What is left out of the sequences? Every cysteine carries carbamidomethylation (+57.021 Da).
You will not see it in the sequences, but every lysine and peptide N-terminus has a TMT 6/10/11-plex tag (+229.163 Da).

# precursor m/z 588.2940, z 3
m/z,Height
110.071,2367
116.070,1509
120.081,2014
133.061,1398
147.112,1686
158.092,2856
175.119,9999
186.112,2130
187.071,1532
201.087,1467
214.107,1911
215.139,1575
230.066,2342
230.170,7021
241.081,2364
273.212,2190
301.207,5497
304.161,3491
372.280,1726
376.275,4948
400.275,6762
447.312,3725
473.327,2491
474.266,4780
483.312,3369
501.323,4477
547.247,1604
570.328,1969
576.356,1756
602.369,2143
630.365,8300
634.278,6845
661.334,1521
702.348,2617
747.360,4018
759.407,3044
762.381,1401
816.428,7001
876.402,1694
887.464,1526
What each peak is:
y1-NH3	158.092
y1	175.119
internal Q(+0.98)G	187.071
internal AE	201.087
intact tag	230.170
a1	273.212
b1	301.207
y2	304.161
a2	372.280
b2	400.275
a3	473.327
b3-H2O	483.312
b3	501.323
y4	547.247
a4	602.369
b4	630.365
y5	634.278
y6	747.360
b5	759.407
b6	816.428
y7	876.402
b7	887.464
Proposed sequence: AVTEQ(+0.98)GAELSNEER [99%]
Modifications: deamidation on Q5
Elemental formula: C69[13C]4H120N19[15N]O30
Calculated mass: 1761.8584 Da
Intensity explained: 68%
Bond coverage: 12 of 13
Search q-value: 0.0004
Taxon: Homo sapiens

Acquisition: The origin of the sample is Homo sapiens. Experimental condition: strain: KKU-100; material: biliary tract cancer cells; extract: whole proteome. Protein cleavage by trypsin. Data acquired on Q Exactive.